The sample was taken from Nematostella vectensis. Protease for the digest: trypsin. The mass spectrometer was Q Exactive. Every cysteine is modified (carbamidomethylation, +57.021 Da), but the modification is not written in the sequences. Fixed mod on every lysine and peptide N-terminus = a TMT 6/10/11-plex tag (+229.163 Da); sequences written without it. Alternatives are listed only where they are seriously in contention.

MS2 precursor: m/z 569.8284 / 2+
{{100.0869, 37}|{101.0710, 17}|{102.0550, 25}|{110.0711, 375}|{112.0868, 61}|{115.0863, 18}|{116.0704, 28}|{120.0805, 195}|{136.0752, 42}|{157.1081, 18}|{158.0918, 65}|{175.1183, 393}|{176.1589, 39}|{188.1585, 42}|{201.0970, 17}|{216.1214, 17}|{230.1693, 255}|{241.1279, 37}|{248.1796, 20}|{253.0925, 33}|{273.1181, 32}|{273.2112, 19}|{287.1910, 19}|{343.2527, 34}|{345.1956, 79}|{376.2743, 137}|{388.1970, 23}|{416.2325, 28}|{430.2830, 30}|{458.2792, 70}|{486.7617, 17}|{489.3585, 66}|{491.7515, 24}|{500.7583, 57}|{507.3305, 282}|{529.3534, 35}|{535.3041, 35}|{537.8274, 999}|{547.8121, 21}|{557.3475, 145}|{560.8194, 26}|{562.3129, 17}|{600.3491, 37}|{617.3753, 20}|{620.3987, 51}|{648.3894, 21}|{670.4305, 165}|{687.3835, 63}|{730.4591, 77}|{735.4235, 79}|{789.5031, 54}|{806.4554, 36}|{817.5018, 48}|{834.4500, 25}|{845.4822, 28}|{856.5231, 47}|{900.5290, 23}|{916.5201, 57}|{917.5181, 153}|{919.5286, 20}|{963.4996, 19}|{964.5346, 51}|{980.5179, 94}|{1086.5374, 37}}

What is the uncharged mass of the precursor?
With 1.00728 as the proton mass, (m/z − 1.00728) × 2 = 1137.642 Da.

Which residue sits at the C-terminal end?
Arginine, R.

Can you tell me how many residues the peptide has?
7 residues long.

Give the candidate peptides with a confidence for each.
DLVLFM[Oxidation]R
Estimated confidence: almost certain, 98%
Could also be: n/a

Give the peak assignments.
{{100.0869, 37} unassigned|{101.0710, 17} unassigned|{102.0550, 25} unassigned|{110.0711, 375} unassigned|{112.0868, 61} immonium R-NH3|{115.0863, 18} unassigned|{116.0704, 28} unassigned|{120.0805, 195} immonium F|{136.0752, 42} unassigned|{157.1081, 18} y1-H2O|{158.0918, 65} y1-NH3|{175.1183, 393} y1|{176.1589, 39} unassigned|{188.1585, 42} unassigned|{201.0970, 17} unassigned|{216.1214, 17} unassigned|{230.1693, 255} tag ion|{241.1279, 37} unassigned|{248.1796, 20} unassigned|{253.0925, 33} unassigned|{273.1181, 32} unassigned|{273.2112, 19} unassigned|{287.1910, 19} unassigned|{343.2527, 34} unassigned|{345.1956, 79} b1|{376.2743, 137} unassigned|{388.1970, 23} unassigned|{416.2325, 28} unassigned|{430.2830, 30} a2|{458.2792, 70} b2|{486.7617, 17} unassigned|{489.3585, 66} unassigned|{491.7515, 24} unassigned|{500.7583, 57} unassigned|{507.3305, 282} unassigned|{529.3534, 35} a3|{535.3041, 35} unassigned|{537.8274, 999} precursor-CH4SO++|{547.8121, 21} unassigned|{557.3475, 145} b3|{560.8194, 26} precursor-H2O++|{562.3129, 17} unassigned|{600.3491, 37} unassigned|{617.3753, 20} y5-CH4SO|{620.3987, 51} unassigned|{648.3894, 21} unassigned|{670.4305, 165} b4|{687.3835, 63} unassigned|{730.4591, 77} y6-CH4SO|{735.4235, 79} unassigned|{789.5031, 54} a5|{806.4554, 36} unassigned|{817.5018, 48} b5|{834.4500, 25} unassigned|{845.4822, 28} unassigned|{856.5231, 47} unassigned|{900.5290, 23} unassigned|{916.5201, 57} unassigned|{917.5181, 153} unassigned|{919.5286, 20} unassigned|{963.4996, 19} unassigned|{964.5346, 51} b6|{980.5179, 94} unassigned|{1086.5374, 37} unassigned}

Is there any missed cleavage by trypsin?
Zero.

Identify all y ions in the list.
y1.